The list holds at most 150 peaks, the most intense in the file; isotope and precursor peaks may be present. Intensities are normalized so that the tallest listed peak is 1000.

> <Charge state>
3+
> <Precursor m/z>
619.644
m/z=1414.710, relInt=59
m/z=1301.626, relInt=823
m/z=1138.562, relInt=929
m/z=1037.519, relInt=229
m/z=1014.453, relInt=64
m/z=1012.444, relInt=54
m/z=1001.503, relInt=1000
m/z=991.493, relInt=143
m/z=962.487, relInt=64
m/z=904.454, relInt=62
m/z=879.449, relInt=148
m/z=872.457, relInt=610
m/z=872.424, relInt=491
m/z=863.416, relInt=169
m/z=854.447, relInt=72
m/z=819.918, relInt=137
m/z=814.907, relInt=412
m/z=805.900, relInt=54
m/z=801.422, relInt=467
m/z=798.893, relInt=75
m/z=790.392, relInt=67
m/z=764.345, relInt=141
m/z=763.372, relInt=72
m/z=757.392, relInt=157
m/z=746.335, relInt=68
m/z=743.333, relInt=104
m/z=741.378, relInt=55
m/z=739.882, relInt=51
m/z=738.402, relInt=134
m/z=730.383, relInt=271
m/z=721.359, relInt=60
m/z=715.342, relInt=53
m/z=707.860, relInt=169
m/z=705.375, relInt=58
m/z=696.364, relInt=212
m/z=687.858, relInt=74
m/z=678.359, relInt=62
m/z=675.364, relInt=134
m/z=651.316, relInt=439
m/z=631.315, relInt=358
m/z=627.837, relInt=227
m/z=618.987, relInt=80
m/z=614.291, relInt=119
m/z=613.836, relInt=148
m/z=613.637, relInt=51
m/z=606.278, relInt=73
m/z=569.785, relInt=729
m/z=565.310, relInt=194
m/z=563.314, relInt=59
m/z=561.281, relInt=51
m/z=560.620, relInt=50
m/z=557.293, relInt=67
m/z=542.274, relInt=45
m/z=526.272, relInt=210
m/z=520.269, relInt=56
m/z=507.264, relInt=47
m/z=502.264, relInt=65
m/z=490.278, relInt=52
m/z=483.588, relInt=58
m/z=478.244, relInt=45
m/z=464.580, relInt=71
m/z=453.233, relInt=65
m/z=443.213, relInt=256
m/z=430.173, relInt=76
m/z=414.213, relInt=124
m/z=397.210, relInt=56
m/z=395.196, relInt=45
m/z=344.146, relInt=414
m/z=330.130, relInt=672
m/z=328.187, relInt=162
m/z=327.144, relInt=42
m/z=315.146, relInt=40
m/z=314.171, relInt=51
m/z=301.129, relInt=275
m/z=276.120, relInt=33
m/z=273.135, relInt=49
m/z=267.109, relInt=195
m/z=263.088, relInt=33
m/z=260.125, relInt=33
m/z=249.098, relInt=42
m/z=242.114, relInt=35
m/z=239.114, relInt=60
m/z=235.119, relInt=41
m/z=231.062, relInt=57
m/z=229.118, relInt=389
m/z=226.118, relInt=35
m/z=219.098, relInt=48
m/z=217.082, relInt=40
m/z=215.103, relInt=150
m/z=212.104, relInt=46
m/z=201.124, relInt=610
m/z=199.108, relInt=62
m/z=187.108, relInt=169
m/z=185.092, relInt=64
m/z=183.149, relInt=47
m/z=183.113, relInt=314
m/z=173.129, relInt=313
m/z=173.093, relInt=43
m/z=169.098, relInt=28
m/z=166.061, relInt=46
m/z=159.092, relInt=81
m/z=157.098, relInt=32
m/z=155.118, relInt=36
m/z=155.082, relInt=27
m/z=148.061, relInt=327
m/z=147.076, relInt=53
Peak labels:
148.061: y1
187.108: int(DV-CO)
201.124: a2
215.103: int(DV)
219.098: y2
229.118: b2
231.062: int(DD)
239.114: int(HE-CO)
249.098: int(HE-H2O)
267.109: int(HE)
273.135: int(YH-CO)
276.120: y3
301.129: int(YH)
328.187: int(DVI)
330.130: int(DDV)
344.146: b3
414.213: int(IYH)
430.173: int(YHE)
443.213: b4
569.785: y11^2
613.637: precursor-H2O^3
614.291: y6-NH3
631.315: y6
651.316: y12^2
707.860: y13^2
730.383: y7
757.392: y14^2
801.422: y8
805.900: y15-H2O^2
814.907: y15^2
819.918: b15^2
854.447: y9-H2O
863.416: y16-H2O^2
872.424: y16^2
872.457: y9
1001.503: y10
1138.562: y11
1301.626: y12
1414.710: y13
Shortlist: {"IDDVIYHEAAVRQAGAE": "99%"}
PTMs: none
Elemental formula: C80H125N23O28
Calculated monoisotopic mass: 1855.9064 Da
Share of listed intensity explained: 68%
Cleavages seen: 14 of 16
Species: Mus musculus
Observed mass: 1855.910 Da
Stretches of unproven order: R12-A14

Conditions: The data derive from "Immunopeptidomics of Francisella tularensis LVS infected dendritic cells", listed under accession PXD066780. MHC-II (I-Ab) complexes were immunoprecipitated with Y-3P antibody, acid-eluted and cleaned by SCX and C18 solid-phase extraction. Bacterial pellets were lysed in SDC and digested with Lys-C/trypsin. Nano-LC C18 reversed phase with positive-mode HCD DDA on a Q Exactive. The peptides were not produced by a protease digestion step. The instrument used was Q Exactive.